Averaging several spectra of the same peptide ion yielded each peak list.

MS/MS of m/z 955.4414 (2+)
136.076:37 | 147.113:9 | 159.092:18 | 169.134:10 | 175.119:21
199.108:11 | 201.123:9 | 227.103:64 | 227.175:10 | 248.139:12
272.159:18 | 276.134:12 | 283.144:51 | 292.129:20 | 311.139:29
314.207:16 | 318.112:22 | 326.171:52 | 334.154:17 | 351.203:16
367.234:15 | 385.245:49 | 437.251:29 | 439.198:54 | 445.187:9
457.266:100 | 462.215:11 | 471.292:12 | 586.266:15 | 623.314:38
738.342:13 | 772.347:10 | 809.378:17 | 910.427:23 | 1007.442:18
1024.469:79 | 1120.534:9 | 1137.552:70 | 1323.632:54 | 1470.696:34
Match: FYQ[Deamidated]FWINTADADVYR
Probability: 0.98
Mods: deamidation on Q3
Chemical formula: C91H120N20O26
Calculated mass: 1908.8683 Da
Share of listed intensity explained: 50%
Bonds covered: 11 of 14
From protein: Tyrosine--tRNA ligase (tyrS, P0AGJ9)
Residues: 256-270
Organism: Escherichia coli
Annotated peaks:
| m/z | ion |
|---|---|
| 175.119 | y1 |
| 437.251 | y3 |
| 623.314 | y5 |
| 738.342 | y6 |
| 809.378 | y7 |
| 910.427 | y8 |
| 1024.469 | y9 |
| 1137.552 | y10 |
| 1323.632 | y11 |
| 1470.696 | y12 |
| 311.139 | b2 |
| 1007.442 | y9-NH3 |
| 1120.534 | y10-NH3 |
| 283.144 | a2 |
| 334.154 | int FW |
| 136.076 | imm(Y) |
| 159.092 | imm(W) |

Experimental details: Species: Escherichia coli. Ion dissociation was performed by HCD.